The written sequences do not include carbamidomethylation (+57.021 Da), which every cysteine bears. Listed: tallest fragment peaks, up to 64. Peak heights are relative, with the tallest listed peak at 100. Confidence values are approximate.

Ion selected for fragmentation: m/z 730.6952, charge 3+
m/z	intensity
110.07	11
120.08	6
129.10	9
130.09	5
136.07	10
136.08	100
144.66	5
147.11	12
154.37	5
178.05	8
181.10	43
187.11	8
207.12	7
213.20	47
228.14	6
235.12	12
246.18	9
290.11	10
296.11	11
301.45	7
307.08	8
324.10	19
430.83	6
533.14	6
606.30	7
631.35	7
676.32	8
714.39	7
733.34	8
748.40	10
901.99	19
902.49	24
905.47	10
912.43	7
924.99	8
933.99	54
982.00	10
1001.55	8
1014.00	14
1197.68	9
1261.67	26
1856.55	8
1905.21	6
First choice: YCGSNLPHPVTSLSNAM(+15.99)VVK
Confidence: 0.90
Runners-up: none found
Modifications: oxidation on M17 | Elemental formula: C94H152N26O30S2 | Theoretical neutral mass: 2189.0609 Da | Share of listed intensity explained: 63% | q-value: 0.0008 | Protein match: Cubilin (cubn, A0A8M9PME6) | Position in protein: 1713-1732
Annotation: Imm-Y at 136.08, y18^2 at 933.99, y12 at 1261.67, y18-CH4SO^2 13C at 902.49, y18-CH4SO^2 at 901.99, b2 at 324.10, y19^2 at 1014.00, internal PH at 235.12, y1 at 147.11, a2 at 296.11, Imm-H at 110.07, y19-CH4SO^2 at 982.00, y17^2 at 905.47, y14^2 at 748.40, y12-CH4SO at 1197.68, y2 at 246.18, y1-H2O at 129.10, y18-H2O^2 at 924.99, internal PH-CO at 207.12, y12^2 at 631.35, internal NL at 228.14, y1-NH3 at 130.09

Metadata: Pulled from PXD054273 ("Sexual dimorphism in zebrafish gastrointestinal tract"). This sample is of Danio rerio origin. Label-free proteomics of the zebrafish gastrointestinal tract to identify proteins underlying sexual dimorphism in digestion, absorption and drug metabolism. The sample: material: gastrointestinal tract. Protein cleavage by trypsin. Precursors were fragmented using HCD; instrument: Q Exactive HF.